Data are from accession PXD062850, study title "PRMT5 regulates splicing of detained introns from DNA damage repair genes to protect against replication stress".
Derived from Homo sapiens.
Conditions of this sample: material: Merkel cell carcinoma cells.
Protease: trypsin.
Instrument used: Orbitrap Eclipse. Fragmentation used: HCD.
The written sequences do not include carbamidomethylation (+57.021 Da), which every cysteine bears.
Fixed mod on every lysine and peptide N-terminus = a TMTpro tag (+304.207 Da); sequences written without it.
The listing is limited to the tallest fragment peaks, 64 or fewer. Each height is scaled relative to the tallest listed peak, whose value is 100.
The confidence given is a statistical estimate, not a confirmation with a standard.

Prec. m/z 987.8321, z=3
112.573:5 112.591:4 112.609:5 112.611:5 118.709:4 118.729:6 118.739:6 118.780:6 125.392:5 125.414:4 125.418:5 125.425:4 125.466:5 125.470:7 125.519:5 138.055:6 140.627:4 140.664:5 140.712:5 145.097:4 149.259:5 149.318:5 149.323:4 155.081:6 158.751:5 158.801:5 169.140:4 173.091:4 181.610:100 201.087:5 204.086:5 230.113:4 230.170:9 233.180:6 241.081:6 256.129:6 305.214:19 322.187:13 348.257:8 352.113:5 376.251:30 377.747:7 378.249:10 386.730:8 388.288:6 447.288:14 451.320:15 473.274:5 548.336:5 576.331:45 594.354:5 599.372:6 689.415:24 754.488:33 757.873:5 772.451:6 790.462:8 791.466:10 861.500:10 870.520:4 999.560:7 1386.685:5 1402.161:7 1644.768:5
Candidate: AAELTATQVEEEEEEEDFRK (prob. 90%)
Chemical formula: C114[13C]14H203N27[15N]4O48
Monoisotopic mass: 2960.4748 Da
Matched intensity: 38%
Cleavages seen: 9 of 19
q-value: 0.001
Interpreted peaks: b_3 = 576.331, y_3 = 754.488, b_1 = 376.251, b_4 = 689.415, intact tag = 305.214, y_1 = 451.320, b_2 = 447.288, b_6 = 861.500, b_5 = 790.462, a_1 = 348.257, y_3^2 = 377.747, b_5-H2O = 772.451, a_3 = 548.336, y_9^2 = 757.873